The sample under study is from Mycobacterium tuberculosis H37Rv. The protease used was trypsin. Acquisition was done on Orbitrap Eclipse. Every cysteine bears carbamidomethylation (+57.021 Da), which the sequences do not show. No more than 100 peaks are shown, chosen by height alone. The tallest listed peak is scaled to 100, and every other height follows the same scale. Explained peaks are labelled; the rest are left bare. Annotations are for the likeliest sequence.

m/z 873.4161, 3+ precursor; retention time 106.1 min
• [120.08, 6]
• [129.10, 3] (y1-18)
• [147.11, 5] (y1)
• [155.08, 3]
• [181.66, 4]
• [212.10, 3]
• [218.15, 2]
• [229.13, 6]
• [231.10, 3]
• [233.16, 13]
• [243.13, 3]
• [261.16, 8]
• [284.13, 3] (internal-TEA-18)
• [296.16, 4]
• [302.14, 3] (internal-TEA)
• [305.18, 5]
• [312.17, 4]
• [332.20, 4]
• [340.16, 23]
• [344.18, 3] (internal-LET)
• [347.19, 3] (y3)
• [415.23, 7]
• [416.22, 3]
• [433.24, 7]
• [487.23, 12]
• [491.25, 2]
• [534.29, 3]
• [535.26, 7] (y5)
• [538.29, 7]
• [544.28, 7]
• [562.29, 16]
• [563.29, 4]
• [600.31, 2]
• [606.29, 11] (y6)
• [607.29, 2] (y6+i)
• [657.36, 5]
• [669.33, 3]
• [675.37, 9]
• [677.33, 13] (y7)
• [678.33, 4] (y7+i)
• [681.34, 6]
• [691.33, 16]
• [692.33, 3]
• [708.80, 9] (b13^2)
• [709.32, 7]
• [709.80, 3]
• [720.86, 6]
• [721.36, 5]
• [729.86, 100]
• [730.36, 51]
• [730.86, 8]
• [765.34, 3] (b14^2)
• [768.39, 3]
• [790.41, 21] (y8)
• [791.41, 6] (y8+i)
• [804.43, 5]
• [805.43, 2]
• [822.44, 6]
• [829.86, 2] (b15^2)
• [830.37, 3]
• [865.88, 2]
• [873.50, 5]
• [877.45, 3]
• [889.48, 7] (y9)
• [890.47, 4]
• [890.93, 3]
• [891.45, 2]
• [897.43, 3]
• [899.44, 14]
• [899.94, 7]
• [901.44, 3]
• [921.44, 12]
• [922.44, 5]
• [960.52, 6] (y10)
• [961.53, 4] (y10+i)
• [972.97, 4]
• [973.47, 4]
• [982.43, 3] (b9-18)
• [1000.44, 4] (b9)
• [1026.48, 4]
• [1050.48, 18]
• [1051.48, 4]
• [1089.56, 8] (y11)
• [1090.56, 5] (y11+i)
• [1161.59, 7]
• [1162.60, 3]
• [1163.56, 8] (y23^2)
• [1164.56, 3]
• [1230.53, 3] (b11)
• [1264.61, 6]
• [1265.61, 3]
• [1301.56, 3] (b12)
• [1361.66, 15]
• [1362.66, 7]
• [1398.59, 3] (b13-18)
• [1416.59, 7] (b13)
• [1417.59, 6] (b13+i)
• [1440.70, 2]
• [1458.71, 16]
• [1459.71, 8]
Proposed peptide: EYAAEHGLETEADIEAVLAAGMAEK 0.99
PTMs: none; Formula: C112H176N28O42S; Matched intensity: 22%; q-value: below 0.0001; Source protein: Phosphomethylpyrimidine synthase (thiC, P9WG79); Location: 506-530; Residues the ladder does not order: E1-Y2, A3-E9, T10-E11, G21-M22, A23-E24
Likely interfering peptide: FIATEIFPGGQPPTIEMVEEQSAK, charge 3, m/z 873.77; its peaks: y2 218.15, b2 261.16, y3 305.18, b3 332.20, b4 433.24, b5 562.29, b6 675.37, b7 822.44, y8 921.44, y9 1050.48, b11 1161.59, y11 1264.61, y12 1361.66, y13 1458.71